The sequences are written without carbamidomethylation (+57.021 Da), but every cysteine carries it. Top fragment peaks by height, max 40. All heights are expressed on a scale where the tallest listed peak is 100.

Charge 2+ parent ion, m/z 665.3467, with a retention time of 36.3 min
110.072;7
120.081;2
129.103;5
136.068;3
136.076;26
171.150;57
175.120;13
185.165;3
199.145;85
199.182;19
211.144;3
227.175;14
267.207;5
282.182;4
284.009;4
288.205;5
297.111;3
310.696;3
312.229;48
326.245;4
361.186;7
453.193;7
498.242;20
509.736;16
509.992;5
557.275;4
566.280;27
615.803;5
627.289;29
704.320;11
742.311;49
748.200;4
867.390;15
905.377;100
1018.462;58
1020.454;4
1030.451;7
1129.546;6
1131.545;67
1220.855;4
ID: VVLLYDEHGER
Est. probability: 99%
Formula: C59H92N16O19
Calculated monoisotopic mass: 1328.6725 Da
Precursor mass error: +4.8 ppm
Share of listed intensity explained: 87%
Backbone bonds with an ion: 9 of 10
From protein: Intraflagellar transport protein 172 homolog (IFT172, Q9UG01)
Measured neutral mass: 1328.679 Da
Order not fixed by the main ion series: G9-E10
Fragment assignments:
ion	m/z
y7	905.377
b2	199.145
y9	1131.545
y8	1018.462
a2	171.150
y6	742.311
b3	312.229
y5	627.289
y9^2	566.280
imm Y	136.076
y4	498.242
internal-LL-CO	199.182
y8^2	509.736
internal-LL	227.175
y1	175.120
y7^2	453.193
y3	361.186
imm H	110.072
y10^2	615.803
y9-H2O^2	557.275
internal-VLL	326.245

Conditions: The sample was taken from Homo sapiens. Digestion was done with trypsin. Ion dissociation was performed by HCD.